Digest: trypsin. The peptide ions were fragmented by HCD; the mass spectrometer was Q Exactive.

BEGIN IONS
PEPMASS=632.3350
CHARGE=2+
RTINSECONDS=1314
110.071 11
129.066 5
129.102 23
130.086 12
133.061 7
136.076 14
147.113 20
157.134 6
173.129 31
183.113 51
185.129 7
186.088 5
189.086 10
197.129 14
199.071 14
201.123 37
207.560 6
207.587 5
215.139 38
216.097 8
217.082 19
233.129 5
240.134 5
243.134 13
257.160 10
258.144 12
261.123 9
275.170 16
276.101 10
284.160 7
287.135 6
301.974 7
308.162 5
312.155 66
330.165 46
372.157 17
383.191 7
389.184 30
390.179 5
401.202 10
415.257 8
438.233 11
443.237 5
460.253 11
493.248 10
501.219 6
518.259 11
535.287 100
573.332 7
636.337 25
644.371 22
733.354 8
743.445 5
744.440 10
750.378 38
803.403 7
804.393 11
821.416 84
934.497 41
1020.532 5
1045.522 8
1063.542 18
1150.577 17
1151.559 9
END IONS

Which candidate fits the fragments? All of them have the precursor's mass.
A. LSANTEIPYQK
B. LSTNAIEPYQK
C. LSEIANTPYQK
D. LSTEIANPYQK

C. Matched b and y fragment ions: 7 for A, 7 for B, 12 for C and 7 for D.

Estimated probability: 0.99
Fragment assignments: 129.102 -> y1-18 | 130.086 -> y1-17 | 136.076 -> imm(Y) | 147.113 -> y1 | 157.134 -> IA-28 internal | 173.129 -> a2 | 183.113 -> b2-18 | 185.129 -> IA internal | 186.088 -> AN internal | 189.086 -> SE-28 internal | 199.071 -> SE-18 internal | 201.123 -> b2 | 216.097 -> NT internal | 217.082 -> SE internal | 233.129 -> PY-28 internal | 257.160 -> y2-18 | 258.144 -> y2-17 | 261.123 -> PY internal | 275.170 -> y2 | 287.135 -> ANT internal | 312.155 -> b3-18 | 330.165 -> b3 | 389.184 -> PYQ internal | 401.202 -> SEIA internal | 438.233 -> y3 | 518.259 -> y4-17 | 535.287 -> y4 | 636.337 -> y5 | 733.354 -> y6-17 | 750.378 -> y6 | 803.403 -> y7-18 | 804.393 -> y7-17 | 821.416 -> y7 | 934.497 -> y8 | 1045.522 -> y9-18 | 1063.542 -> y9 | 1150.577 -> y10
Another precursor seems to contribute: EIM[Oxidation]QVALNQAK [z=2] - 243.134 -> b2 | 460.253 -> y4 | 573.332 -> y5 | 644.371 -> y6 | 743.445 -> y7